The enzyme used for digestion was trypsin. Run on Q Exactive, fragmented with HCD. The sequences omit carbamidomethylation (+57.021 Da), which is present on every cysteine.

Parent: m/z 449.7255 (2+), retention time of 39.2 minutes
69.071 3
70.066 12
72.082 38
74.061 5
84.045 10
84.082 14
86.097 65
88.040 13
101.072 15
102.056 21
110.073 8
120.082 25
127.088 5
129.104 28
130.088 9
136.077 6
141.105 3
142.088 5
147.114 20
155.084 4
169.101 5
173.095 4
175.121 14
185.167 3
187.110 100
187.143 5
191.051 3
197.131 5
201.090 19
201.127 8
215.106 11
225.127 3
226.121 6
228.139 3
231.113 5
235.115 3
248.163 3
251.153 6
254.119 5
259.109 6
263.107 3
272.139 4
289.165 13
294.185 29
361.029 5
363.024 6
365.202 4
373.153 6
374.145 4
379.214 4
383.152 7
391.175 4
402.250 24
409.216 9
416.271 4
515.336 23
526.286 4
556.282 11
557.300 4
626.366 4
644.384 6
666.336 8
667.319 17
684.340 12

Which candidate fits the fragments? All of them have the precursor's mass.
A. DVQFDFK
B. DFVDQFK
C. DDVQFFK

Option A. Count of matched b and y ions: 6 for A, 3 for B and 2 for C.

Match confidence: 0.98
Peak identities: Imm-V 72.082, Imm-Q-NH3 84.045, Imm-K-NH3 84.082, a1 88.040, Imm-Q 101.072, Imm-F 120.082, y1-H2O 129.104, y1-NH3 130.088, y1 147.114, a2 187.110, b2 215.106, int VQ 228.139, int FD 263.107, y2 294.185, y3 409.216, y4 556.282, y5-H2O 666.336, y5-NH3 667.319, y5 684.340